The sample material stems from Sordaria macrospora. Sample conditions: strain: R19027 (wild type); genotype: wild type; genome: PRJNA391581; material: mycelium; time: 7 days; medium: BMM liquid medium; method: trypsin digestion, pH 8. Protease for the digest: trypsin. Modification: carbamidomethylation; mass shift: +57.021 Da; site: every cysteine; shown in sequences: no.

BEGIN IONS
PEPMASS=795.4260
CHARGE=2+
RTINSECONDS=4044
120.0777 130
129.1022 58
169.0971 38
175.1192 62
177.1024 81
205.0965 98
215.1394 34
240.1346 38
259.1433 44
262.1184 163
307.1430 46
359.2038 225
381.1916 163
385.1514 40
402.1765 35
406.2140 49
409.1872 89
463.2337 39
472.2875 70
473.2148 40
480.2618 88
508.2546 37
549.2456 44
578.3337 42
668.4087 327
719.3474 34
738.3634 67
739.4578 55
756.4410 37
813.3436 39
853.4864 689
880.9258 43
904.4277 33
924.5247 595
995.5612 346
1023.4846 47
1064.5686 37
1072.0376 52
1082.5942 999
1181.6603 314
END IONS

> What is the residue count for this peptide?
Residues: 17.

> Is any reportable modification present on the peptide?
Negative.

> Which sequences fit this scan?
GFGFVSAAGGAPVLPSR
Conf.: 99%

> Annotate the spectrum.
- 175.1192: y1 +R
- 359.2038: y3 +PS
- 472.2875: y4 +L
- 668.4087: y6 +PV
- 853.4864: y9 +GGA
- 924.5247: y10 +A
- 995.5612: y11 +A
- 1082.5942: y12 +S
- 1181.6603: y13 +V
- 205.0965: b2 +GF
- 262.1184: b3 +G
- 409.1872: b4 +F
- 508.2546: b5 +V
- 719.3474: b8-H2O
- 904.4277: b11-H2O
- 177.1024: a2
- 381.1916: a4
- 480.2618: a5
- 169.0971: AP internal

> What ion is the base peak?
The ion observed at m/z 1082.5942 is y12. It represents the last 12 residues (SAAGGAPVLPSR), charge 1+.